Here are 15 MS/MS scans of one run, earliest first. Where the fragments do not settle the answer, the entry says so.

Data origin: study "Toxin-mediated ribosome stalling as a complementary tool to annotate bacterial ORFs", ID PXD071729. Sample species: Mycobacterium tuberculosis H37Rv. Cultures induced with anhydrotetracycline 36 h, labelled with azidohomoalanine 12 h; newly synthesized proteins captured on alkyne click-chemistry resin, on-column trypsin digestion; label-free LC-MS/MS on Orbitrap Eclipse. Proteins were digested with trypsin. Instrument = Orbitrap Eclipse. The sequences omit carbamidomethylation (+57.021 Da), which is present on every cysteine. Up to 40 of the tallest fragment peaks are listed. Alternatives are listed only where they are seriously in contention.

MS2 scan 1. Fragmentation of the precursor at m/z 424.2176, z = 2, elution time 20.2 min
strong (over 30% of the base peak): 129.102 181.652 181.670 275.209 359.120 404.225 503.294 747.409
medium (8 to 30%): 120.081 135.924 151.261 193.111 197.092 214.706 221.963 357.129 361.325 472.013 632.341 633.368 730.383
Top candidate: SGAEVATGR
Assignment confidence: strong, 90%
Error: +1.3 ppm; Share of listed intensity explained: 16%; Protein's organism: Mycobacterium tuberculosis
Identified fragments:
* 404.225 = y4+
* 503.294 = y5+
* 632.341 = y6+

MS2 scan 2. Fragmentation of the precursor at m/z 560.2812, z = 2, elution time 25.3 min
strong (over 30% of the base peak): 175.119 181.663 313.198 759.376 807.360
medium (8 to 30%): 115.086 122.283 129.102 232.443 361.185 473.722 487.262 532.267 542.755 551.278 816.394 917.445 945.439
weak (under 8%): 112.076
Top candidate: GVRPYGEGER
Assignment confidence: strong, 90%
Error: +0.9 ppm; Share of listed intensity explained: 75%; Protein's organism: Mycobacterium tuberculosis
Identified fragments:
* 129.102 = a2+
* 175.119 = y1+
* 313.198 = b3+
* 361.185 = y3+
* 473.722 = y8-NH3++
* 551.278 = precursor-H2O++
* 759.376 = b7+
* 807.360 = y7+
* 816.394 = b8+
* 917.445 = a9+
* 945.439 = b9+

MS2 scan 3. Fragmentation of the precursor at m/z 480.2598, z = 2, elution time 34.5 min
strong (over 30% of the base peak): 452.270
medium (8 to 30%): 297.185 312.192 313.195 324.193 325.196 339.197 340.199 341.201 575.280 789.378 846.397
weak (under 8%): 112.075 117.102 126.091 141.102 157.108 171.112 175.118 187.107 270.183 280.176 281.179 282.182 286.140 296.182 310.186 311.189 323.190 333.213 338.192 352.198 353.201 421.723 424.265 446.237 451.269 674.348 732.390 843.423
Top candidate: VQGDNISVK
Assignment confidence: moderate, 70%
Competing matches: QVREAAER as its M+1 isotope [very weak, 15%]
Identified fragments, taking the likeliest candidate:
* 333.213 = y3+
* 338.192 = y6++
* 421.723 = y8-H2O++
* 732.390 = y7+
* 843.423 = y8-NH3+

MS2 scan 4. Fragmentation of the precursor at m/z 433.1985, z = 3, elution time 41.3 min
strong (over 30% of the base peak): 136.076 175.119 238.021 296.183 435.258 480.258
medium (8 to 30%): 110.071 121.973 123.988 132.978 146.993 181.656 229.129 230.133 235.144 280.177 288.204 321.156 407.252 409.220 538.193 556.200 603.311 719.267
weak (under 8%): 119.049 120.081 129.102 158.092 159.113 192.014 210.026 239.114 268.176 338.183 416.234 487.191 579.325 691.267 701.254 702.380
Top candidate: HTDSDYVAAYR
Assignment confidence: very strong, 99%
Error: +0.1 ppm; Share of listed intensity explained: 35%; Protein's organism: Mycobacterium tuberculosis
Identified fragments:
* 110.071 = immonium H
* 136.076 = immonium Y
* 158.092 = y1-NH3+
* 175.119 = y1+
* 239.114 = b2+
* 321.156 = y2-NH3+
* 338.183 = y2+
* 409.220 = y3+
* 480.258 = y4+
* 538.193 = b5-H2O+
* 556.200 = b5+
* 579.325 = y5+
* 691.267 = a6+
* 701.254 = b6-H2O+
* 719.267 = b6+

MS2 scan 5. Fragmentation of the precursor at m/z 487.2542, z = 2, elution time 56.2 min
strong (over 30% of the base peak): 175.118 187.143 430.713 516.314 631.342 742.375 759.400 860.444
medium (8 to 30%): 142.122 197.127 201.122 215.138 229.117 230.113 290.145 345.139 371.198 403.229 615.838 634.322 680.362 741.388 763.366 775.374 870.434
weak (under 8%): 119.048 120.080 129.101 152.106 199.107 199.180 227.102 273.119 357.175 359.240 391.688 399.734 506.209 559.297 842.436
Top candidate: IPEEMNLK
Assignment confidence: strong, 90%
Error: -1.2 ppm; Share of listed intensity explained: 9%; Protein's organism: Mycobacterium tuberculosis
Identified fragments:
* 129.101 = y1-H2O+
* 430.713 = y7++
* 634.322 = y5+
* 763.366 = y6+
Likely also present: ITQDLLDR (2+, m/z 487.27): y1+ 175.118, b2+ 215.138, y2+ 290.145, y3+ 403.229, y4+ 516.314, y5+ 631.342, y6+ 759.400, y7+ 860.444

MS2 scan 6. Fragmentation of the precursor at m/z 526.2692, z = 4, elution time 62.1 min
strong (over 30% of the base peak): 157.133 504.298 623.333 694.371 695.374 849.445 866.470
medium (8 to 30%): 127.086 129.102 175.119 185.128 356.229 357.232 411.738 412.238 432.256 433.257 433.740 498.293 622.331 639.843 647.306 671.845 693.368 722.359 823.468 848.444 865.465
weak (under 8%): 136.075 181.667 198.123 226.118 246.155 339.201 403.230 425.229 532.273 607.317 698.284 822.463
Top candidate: LRM[Oxidation]EIDSRPVEIDEVER
Assignment confidence: strong, 90%
Error: +0.2 ppm; Share of listed intensity explained: 12%; Protein's organism: Mycobacterium tuberculosis
Identified fragments:
* 127.086 = b2-NH3++
* 175.119 = y1+
* 403.230 = y3+
* 532.273 = y4+
* 607.317 = b10++
* 647.306 = y5+
* 671.845 = b11++
* 722.359 = y12++

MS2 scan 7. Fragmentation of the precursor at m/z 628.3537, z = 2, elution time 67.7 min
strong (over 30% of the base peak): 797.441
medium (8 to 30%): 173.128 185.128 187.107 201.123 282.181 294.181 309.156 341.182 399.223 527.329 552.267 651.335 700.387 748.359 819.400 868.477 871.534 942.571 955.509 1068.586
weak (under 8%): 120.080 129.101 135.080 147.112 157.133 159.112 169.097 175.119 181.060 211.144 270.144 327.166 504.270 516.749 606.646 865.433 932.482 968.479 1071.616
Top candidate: LPLLASPSSGGTR
Assignment confidence: strong, 90%
Error: -0.3 ppm; Share of listed intensity explained: 8%; Protein's organism: Mycobacterium tuberculosis
Identified fragments:
* 175.119 = y1+
* 211.144 = b2+
* 748.359 = y8+
* 819.400 = y9+
* 932.482 = y10+

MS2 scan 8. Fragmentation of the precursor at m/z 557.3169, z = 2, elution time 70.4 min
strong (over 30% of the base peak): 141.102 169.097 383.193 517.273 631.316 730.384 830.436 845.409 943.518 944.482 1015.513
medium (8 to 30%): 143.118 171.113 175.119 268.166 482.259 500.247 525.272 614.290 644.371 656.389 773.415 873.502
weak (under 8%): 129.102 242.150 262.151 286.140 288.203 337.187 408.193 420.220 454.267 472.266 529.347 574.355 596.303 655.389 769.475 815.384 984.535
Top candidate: AVLGEDQILR
Assignment confidence: very strong, 99%
Error: +0.2 ppm; Share of listed intensity explained: 19%; Protein's organism: Mycobacterium tuberculosis
Identified fragments:
* 143.118 = a2+
* 171.113 = b2+
* 175.119 = y1+
* 288.203 = y2+
* 472.266 = y8++
* 529.347 = y4+
* 644.371 = y5+
* 773.415 = y6+
* 830.436 = y7+
* 943.518 = y8+

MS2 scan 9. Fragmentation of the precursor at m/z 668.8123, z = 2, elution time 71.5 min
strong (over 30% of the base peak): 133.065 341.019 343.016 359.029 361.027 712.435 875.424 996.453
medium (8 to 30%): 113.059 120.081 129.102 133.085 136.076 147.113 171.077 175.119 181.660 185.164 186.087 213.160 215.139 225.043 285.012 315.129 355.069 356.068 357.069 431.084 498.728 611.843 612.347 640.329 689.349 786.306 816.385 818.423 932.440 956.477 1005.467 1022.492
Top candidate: ANEFWNAEVEK
Assignment confidence: very strong, 99%
Error: +0.4 ppm; Share of listed intensity explained: 20%; Protein's organism: Mycobacterium tuberculosis
Identified fragments:
* 120.081 = immonium F
* 129.102 = y1-H2O+
* 147.113 = y1+
* 186.087 = b2+
* 315.129 = b3+
* 689.349 = y6+
* 875.424 = y7+
* 1005.467 = y8-NH3+
* 1022.492 = y8+

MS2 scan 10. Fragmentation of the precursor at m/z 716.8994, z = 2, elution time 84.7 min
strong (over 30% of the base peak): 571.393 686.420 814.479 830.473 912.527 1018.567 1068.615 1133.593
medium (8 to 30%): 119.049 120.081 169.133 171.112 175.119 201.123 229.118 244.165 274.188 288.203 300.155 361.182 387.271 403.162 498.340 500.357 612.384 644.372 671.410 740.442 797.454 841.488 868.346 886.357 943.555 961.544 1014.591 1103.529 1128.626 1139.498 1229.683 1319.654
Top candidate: M[Oxidation]RARSAVSPVSVR as its M+1 isotope
Assignment confidence: moderate, 75%
Identified fragments:
* 175.119 = y1+
* 274.188 = y2+
* 644.372 = y6+
* 797.454 = y8-NH3+
* 814.479 = y8+
Likely also present: VCHLDTCPVGVATQNPLLR (3+, m/z 717.37): y2+ 288.203, y4+ 498.340, y5+ 612.384, y6+ 740.442, y7+ 841.488, b7+ 886.357, y8+ 912.527, y10+ 1068.615, b10+ 1139.498

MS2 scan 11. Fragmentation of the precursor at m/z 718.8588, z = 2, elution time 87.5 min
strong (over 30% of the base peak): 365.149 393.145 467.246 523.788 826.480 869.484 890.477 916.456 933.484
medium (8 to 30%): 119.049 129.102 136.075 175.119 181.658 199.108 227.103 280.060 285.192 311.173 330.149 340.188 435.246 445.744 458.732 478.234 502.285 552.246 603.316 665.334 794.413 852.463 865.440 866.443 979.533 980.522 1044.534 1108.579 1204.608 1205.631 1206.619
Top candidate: MTPELAVEYVER
Assignment confidence: strong, 90%
Error: +0.9 ppm; Share of listed intensity explained: 8%; Protein's organism: Mycobacterium tuberculosis
Identified fragments:
* 136.075 = immonium Y
* 175.119 = y1+
* 330.149 = b3+
* 794.413 = y6+
* 865.440 = y7+
* 1204.608 = y10+

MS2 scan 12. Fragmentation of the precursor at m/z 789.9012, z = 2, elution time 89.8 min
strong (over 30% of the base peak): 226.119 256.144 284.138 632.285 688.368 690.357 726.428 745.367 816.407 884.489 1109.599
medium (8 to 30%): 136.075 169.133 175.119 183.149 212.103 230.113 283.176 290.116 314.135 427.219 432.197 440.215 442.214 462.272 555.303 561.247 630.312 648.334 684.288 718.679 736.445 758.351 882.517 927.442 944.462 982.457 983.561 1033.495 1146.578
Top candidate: GEPWPQPVPEPAFK
Assignment confidence: strong, 90%
Error: +0.0 ppm; Share of listed intensity explained: 28%; Protein's organism: Mycobacterium tuberculosis
Identified fragments:
* 462.272 = y4+
* 555.303 = y10++
* 648.334 = internal-PQPVPE
* 688.368 = y6+
* 884.489 = y8+
* 1109.599 = y10+
Likely also present: TDPIPVDQEDLAEQAIAECPR (3+, m/z 789.71): y1+ 175.119, b3+ 314.135, b4+ 427.219, y4+ 561.247, y5+ 632.285, y6+ 745.367, y7+ 816.407, y8+ 944.462

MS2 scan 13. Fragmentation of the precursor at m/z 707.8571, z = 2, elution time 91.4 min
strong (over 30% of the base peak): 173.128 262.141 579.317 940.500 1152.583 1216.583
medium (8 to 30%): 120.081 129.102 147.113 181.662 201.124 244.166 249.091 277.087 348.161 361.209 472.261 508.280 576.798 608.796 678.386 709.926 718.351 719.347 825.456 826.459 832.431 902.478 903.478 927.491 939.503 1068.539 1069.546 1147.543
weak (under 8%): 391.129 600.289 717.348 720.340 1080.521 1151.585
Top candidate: VGIDEALGGMPMPK
Assignment confidence: strong, 90%
Error: +0.0 ppm; Share of listed intensity explained: 9%; Protein's organism: Mycobacterium tuberculosis
Identified fragments:
* 129.102 = a2+
* 147.113 = y1+
* 244.166 = y2+
* 472.261 = y4+
* 717.348 = y7+
Likely also present: TVM[Oxidation]ENFVAFVDK (2+, m/z 708.35): b2+ 201.124, y2+ 262.141, b3+ 348.161, y3+ 361.209, y4+ 508.280, y5+ 579.317, y6+ 678.386, y7+ 825.456, y9+ 1068.539

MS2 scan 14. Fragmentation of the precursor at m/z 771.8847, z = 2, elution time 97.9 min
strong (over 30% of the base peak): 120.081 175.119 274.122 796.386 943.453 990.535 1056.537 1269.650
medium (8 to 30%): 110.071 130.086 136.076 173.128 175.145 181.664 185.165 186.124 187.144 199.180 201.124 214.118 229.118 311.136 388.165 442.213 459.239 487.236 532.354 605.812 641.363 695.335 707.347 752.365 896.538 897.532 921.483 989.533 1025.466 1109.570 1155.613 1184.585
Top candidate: LCNVLFTYELDR
Assignment confidence: very strong, 99%
Error: +0.0 ppm; Share of listed intensity explained: 60%; Protein's organism: Mycobacterium tuberculosis
Identified fragments:
* 120.081 = immonium F
* 136.076 = immonium Y
* 175.119 = y1+
* 186.124 = internal-NV-CO
* 201.124 = internal-LD-CO
* 214.118 = internal-NV
* 229.118 = internal-LD
* 274.122 = b2+
* 388.165 = b3+
* 459.239 = a4+
* 487.236 = b4+
* 695.335 = y5+
* 796.386 = y6+
* 943.453 = y7+
* 1056.537 = y8+
* 1155.613 = y9+
* 1269.650 = y10+

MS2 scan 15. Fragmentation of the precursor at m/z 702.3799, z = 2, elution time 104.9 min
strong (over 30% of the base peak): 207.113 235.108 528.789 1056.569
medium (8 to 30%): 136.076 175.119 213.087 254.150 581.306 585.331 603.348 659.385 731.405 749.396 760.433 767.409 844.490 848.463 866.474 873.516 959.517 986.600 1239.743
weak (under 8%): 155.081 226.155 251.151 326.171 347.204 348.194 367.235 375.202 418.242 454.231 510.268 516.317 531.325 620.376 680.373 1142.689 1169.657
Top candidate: AYLPDLQSILDR
Assignment confidence: very strong, 99%
Error: -0.3 ppm; Share of listed intensity explained: 59%; Protein's organism: Mycobacterium tuberculosis
Identified fragments:
* 136.076 = immonium Y
* 175.119 = y1+
* 207.113 = a2+
* 213.087 = internal-PD
* 235.108 = b2+
* 326.171 = internal-LPD
* 348.194 = b3+
* 454.231 = internal-PDLQ
* 516.317 = y4+
* 528.789 = y9++
* 585.331 = y10++
* 603.348 = y5+
* 731.405 = y6+
* 844.490 = y7+
* 959.517 = y8+
* 1056.569 = y9+
* 1169.657 = y10+
Likely also present: HLTSAAVSVPGVLLTQIAATR (3+, m/z 702.41): b2+ 251.151, y3+ 347.204, y4+ 418.242, b5+ 510.268, y5+ 531.325, b6+ 581.306, y6+ 659.385, b7+ 680.373, y7+ 760.433, b8+ 767.409, b9+ 866.474, y8+ 873.516, y9+ 986.600, y11+ 1142.689, y12+ 1239.743